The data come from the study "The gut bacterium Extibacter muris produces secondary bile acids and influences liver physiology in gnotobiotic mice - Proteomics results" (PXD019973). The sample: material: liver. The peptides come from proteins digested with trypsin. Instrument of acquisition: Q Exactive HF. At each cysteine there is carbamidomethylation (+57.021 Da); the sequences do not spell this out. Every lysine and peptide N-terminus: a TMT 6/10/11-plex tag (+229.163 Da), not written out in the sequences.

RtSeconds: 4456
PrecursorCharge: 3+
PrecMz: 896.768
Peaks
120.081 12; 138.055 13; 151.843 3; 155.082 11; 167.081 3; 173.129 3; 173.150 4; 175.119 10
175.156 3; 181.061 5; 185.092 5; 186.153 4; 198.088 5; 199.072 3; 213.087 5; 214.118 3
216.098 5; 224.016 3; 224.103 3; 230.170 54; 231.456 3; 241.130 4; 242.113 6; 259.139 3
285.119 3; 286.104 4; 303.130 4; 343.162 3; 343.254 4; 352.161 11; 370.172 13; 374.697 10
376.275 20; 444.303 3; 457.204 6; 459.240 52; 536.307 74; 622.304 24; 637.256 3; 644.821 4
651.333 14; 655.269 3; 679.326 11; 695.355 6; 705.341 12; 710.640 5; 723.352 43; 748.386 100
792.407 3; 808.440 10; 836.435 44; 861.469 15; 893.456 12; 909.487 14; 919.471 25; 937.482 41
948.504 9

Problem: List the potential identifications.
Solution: GGDYTLTPGSQSSEMSLPDCK - very strong

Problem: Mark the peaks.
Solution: {"376.275": "y1+", "536.307": "y2+", "651.333": "y3+", "748.386": "y4+", "374.697": "y4++", "861.469": "y5+", "948.504": "y6+", "459.240": "b3+", "622.304": "b4+", "723.352": "b5+", "836.435": "b6+", "937.482": "b7+", "705.341": "b5-H2O+", "919.471": "b7-H2O+", "695.355": "a5+", "808.440": "a6+", "909.487": "a7+", "155.082": "int PG", "185.092": "int PD-CO", "198.088": "int SQ-H2O", "213.087": "int PD", "216.098": "int SQ", "224.103": "int PGS-H2O", "242.113": "int PGS", "285.119": "int SQS-H2O", "303.130": "int SQS", "343.162": "int TPGS", "370.172": "int PGSQ", "457.204": "int PGSQS", "230.170": "tag ion"}

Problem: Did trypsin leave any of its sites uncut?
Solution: None were missed.

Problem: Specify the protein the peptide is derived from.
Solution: H-2 class I histocompatibility antigen, D-K alpha chain (H2-D1, P14426), residues 341 to 361.

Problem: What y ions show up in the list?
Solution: y1, y2, y3, y4, y5 and y6.